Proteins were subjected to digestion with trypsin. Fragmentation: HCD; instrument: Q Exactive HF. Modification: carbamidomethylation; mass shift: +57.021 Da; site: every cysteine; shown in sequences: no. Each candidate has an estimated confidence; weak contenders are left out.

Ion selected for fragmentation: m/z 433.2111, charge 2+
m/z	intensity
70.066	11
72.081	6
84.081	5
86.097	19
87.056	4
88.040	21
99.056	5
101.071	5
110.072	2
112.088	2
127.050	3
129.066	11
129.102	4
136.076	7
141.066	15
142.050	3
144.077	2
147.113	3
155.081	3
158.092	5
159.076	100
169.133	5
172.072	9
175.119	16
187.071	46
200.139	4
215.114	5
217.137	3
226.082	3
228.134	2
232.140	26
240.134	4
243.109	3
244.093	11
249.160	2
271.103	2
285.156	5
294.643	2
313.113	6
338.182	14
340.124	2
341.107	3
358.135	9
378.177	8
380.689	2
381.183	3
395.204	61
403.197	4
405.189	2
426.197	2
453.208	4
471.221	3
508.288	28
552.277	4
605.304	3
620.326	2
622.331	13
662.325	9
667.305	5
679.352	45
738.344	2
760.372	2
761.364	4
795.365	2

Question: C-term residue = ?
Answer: Arginine (R).

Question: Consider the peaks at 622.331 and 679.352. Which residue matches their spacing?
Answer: They sit 57.021 apart, and that matches glycine (G) (residue mass 57.021).

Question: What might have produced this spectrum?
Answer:
1. DAGNIYGR, probability 0.99

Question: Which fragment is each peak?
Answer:
175.12	y1
232.14	y2
395.20	y3
508.29	y4
622.33	y5
679.35	y6
187.07	b2
244.09	b3
358.14	b4
471.22	b5
158.09	y1-NH3
215.11	y2-NH3
378.18	y3-NH3
605.30	y5-NH3
662.33	y6-NH3
226.08	b3-H2O
340.12	b4-H2O
341.11	b4-NH3
453.21	b5-H2O
88.04	a1
159.08	a2
101.07	internal AG-CO
129.07	internal AG
144.08	internal GN-CO
172.07	internal GN
200.14	internal NI-CO
228.13	internal NI
243.11	internal AGN
285.16	internal GNI
86.10	imm(L/I)
87.06	imm(N)
112.09	imm(R-NH3)
136.08	imm(Y)

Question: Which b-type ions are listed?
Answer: b2, b3, b4 and b5.